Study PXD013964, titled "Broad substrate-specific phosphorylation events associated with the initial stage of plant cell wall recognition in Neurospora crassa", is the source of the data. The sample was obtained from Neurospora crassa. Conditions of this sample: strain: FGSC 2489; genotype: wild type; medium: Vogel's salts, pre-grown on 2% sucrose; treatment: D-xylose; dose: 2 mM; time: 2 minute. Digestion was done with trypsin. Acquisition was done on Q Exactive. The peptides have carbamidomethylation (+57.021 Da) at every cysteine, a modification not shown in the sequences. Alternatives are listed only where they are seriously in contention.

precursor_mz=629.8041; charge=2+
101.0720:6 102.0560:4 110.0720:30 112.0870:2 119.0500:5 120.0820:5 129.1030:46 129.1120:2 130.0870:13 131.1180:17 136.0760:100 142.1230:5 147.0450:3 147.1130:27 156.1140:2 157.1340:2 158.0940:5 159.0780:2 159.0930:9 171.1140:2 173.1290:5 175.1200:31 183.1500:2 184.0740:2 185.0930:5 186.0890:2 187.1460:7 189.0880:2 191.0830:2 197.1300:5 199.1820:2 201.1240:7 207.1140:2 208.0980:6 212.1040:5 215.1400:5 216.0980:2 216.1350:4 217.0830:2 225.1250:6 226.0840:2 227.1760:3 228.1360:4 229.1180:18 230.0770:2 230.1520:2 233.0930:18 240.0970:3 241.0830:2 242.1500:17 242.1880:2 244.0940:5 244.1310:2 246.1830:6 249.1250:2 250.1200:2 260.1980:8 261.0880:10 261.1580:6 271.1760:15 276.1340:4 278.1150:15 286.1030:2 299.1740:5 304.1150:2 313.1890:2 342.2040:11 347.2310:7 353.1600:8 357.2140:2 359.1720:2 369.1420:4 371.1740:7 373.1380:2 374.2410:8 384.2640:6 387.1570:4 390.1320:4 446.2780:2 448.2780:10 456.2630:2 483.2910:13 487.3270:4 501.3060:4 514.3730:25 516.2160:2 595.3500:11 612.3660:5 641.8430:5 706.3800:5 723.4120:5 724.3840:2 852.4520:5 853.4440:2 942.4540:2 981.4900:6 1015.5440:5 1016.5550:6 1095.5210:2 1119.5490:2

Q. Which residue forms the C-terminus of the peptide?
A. K = lysine.

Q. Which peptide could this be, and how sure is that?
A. YNEEQFTTVK (prob. 99%)

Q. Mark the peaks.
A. 101.0720 -> imm Q, 102.0560 -> imm E, 120.0820 -> imm F, 129.1030 -> y1-H2O, 130.0870 -> y1-NH3, 136.0760 -> imm Y, 147.1130 -> y1, 246.1830 -> y2, 250.1200 -> a2, 261.0880 -> b2-NH3, 278.1150 -> b2, 347.2310 -> y3, 373.1380 -> internal NEE, 390.1320 -> b3-NH3, 448.2780 -> y4, 595.3500 -> y5, 706.3800 -> y6-NH3, 723.4120 -> y6, 852.4520 -> y7, 981.4900 -> y8, 1095.5210 -> y9

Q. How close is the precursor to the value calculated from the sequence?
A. theoretical_mz=629.8011; error=+4.7 ppm.